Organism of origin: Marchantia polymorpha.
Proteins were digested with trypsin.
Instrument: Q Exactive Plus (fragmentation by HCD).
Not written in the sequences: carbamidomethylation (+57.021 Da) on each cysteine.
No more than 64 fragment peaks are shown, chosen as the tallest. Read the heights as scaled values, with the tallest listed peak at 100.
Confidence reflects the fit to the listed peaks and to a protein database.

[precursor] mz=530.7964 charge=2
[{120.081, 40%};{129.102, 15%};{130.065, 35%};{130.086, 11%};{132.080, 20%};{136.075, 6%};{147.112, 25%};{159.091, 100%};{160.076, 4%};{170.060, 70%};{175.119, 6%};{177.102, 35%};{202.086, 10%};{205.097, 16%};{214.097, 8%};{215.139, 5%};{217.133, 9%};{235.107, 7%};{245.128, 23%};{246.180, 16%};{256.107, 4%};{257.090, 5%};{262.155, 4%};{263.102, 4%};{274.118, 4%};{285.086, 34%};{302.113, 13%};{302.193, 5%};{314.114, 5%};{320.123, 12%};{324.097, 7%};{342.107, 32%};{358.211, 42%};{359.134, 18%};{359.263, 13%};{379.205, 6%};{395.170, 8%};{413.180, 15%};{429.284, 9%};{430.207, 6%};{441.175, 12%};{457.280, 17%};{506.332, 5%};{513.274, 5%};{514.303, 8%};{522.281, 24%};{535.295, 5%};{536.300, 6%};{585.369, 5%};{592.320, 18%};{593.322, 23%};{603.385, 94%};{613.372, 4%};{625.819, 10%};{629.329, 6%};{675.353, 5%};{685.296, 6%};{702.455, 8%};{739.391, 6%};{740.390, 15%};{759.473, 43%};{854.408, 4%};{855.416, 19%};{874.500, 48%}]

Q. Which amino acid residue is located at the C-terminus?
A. K, that is, lysine.

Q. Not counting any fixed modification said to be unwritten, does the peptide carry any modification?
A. No, none.

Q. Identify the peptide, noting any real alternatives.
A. WDGVPFLVK (confidence 99%)

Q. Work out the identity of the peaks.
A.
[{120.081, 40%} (immonium F);{129.102, 15%} (y1-18);{130.065, 35%} (n/a);{130.086, 11%} (y1-17);{132.080, 20%} (n/a);{136.075, 6%} (n/a);{147.112, 25%} (y1);{159.091, 100%} (immonium W);{160.076, 4%} (n/a);{170.060, 70%} (n/a);{175.119, 6%} (n/a);{177.102, 35%} (n/a);{202.086, 10%} (n/a);{205.097, 16%} (n/a);{214.097, 8%} (n/a);{215.139, 5%} (n/a);{217.133, 9%} (PF-28 internal);{235.107, 7%} (n/a);{245.128, 23%} (PF internal);{246.180, 16%} (y2);{256.107, 4%} (n/a);{257.090, 5%} (n/a);{262.155, 4%} (n/a);{263.102, 4%} (n/a);{274.118, 4%} (a2);{285.086, 34%} (n/a);{302.113, 13%} (b2);{302.193, 5%} (y5(2+));{314.114, 5%} (n/a);{320.123, 12%} (n/a);{324.097, 7%} (n/a);{342.107, 32%} (n/a);{358.211, 42%} (PFL internal);{359.134, 18%} (b3);{359.263, 13%} (y3);{379.205, 6%} (n/a);{395.170, 8%} (n/a);{413.180, 15%} (n/a);{429.284, 9%} (n/a);{430.207, 6%} (n/a);{441.175, 12%} (n/a);{457.280, 17%} (VPFL internal);{506.332, 5%} (y4);{513.274, 5%} (n/a);{514.303, 8%} (n/a);{522.281, 24%} (p-17(2+));{535.295, 5%} (n/a);{536.300, 6%} (n/a);{585.369, 5%} (n/a);{592.320, 18%} (n/a);{593.322, 23%} (n/a);{603.385, 94%} (y5);{613.372, 4%} (n/a);{625.819, 10%} (n/a);{629.329, 6%} (n/a);{675.353, 5%} (n/a);{685.296, 6%} (n/a);{702.455, 8%} (y6);{739.391, 6%} (n/a);{740.390, 15%} (n/a);{759.473, 43%} (y7);{854.408, 4%} (n/a);{855.416, 19%} (n/a);{874.500, 48%} (y8)]

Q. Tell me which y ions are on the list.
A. y1, y2, y3, y4, y5, y6, y7 and y8.

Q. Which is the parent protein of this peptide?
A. Glucose-6-phosphate 1-dehydrogenase (Mp_7g18890, A0AAF6C188), residues 494 to 502 (not unique: other genes encoding it, 1).